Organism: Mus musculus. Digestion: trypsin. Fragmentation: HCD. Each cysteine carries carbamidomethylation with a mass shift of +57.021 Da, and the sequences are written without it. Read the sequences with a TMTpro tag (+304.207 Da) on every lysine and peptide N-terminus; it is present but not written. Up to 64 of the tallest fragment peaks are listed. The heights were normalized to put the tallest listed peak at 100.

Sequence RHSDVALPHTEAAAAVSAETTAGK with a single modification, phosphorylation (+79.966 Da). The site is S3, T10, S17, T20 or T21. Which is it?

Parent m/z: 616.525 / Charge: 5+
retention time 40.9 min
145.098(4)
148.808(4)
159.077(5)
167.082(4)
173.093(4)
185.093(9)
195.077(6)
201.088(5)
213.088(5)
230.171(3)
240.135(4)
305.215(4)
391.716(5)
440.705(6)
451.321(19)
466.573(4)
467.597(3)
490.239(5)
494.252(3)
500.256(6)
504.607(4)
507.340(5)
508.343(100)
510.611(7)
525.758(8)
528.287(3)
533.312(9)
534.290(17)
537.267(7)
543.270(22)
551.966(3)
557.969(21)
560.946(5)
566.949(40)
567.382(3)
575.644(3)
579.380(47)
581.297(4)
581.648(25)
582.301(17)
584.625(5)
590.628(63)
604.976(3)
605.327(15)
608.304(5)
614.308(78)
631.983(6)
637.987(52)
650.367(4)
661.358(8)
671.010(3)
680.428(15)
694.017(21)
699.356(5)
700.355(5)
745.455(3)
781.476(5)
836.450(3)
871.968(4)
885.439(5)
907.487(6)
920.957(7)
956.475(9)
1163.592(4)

So it is S3: RHS(ph)DVALPHTEAAAAVSAETTAGK. Evidence: b4++ at 440.705, b6++ at 525.758 and b7++ at 582.301. Fits S3. Does not fit T10. b13+++ at 590.628, b14+++ at 614.308 and b15+++ at 637.987 will fit S3 but will not fit S17. The observation of b13+++ at 590.628, b14+++ at 614.308 and b15+++ at 637.987 is consistent with S3 and inconsistent with T20.

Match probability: 0.99
Ion assignments: 145.098 internal TA-CO, 159.077 internal SA, 173.093 internal TA, 201.088 internal EA, 305.215 intact tag, 391.716 b4-H3PO4++, 440.705 b4++, 451.321 y1+, 466.573 b9+++, 490.239 b5++, 500.256 b10+++, 508.343 y2+, 525.758 b6++, 533.312 b7-H3PO4++, 543.270 b11+++, 566.949 b12+++, 579.380 y3+, 582.301 b7++, 590.628 b13+++, 614.308 b14+++, 637.987 b15+++, 650.367 b9-H3PO4++, 671.010 b16+++, 680.428 y4+, 699.356 b9++, 781.476 y5+, 836.450 b13-H3PO4++, 871.968 b14-H3PO4++, 885.439 b13++, 907.487 b15-H3PO4++, 920.957 b14++, 956.475 b15++, 1163.592 b7+